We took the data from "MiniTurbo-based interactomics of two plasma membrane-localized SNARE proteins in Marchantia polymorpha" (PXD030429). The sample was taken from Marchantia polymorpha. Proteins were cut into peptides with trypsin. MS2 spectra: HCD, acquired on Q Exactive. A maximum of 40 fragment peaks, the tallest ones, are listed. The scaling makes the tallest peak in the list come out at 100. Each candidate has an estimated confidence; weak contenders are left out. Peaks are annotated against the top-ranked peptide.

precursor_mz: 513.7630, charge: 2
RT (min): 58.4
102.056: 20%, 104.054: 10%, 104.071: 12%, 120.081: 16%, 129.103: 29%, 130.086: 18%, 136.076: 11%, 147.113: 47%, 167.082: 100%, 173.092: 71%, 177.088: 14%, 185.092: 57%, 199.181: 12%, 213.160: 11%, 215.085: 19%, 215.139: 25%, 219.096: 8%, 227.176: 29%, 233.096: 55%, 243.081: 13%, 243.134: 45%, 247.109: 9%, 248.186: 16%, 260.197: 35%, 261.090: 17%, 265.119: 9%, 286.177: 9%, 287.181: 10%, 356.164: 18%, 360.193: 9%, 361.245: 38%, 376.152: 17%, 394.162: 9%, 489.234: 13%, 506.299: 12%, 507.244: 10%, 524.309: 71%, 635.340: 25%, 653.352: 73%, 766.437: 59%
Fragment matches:
y1+ +K	147.11
y2+ +L	260.20
y3+ +T	361.25
y4+ +Y	524.31
y5+ +E	653.35
y6+ +L	766.44
b2+ +EM	261.09
y1-H2O+	129.10
y1-NH3+	130.09
y4-H2O+	506.30
y5-H2O+	635.34
b2-H2O+	243.08
b3-H2O+	356.16
a1+	102.06
a2+	233.10
int TL	215.14
int LE	243.13
int YT-H2O	247.11
int YT	265.12
int EYT-H2O	376.15
int EYT	394.16
int LEYT	507.24
immonium M	104.05
immonium Y	136.08
Proposed peptides:
* EMLEYTLK: almost certain
Calculated mass: 1025.5103 Da | Intensity explained: 62% | Bonds covered: 6 of 7 | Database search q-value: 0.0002 | Source protein: VHS domain-containing protein (AXG93_3005s1230, A0A176WLE0) | Species: Marchantia polymorpha | Measured neutral mass: 1025.511 Da